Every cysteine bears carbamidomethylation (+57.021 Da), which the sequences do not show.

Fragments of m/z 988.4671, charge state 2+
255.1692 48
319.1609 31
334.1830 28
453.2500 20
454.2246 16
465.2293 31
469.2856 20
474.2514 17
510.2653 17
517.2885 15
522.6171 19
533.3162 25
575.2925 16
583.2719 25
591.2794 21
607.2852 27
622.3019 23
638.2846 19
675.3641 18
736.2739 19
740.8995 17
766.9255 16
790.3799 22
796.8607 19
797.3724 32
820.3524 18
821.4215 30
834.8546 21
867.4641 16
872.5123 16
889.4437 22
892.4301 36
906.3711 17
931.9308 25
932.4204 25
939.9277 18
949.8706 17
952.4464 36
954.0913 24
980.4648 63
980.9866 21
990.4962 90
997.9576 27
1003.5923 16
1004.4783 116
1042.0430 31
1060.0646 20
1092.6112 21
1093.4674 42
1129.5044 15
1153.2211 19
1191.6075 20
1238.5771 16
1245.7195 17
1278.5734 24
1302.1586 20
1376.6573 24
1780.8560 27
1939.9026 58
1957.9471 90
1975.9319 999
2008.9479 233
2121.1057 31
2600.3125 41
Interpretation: no reliable match

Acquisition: Material from Homo sapiens was analysed. The digesting enzyme was trypsin. Acquired on timsTOF Pro. Note that fragments of known charge are reported as if singly charged.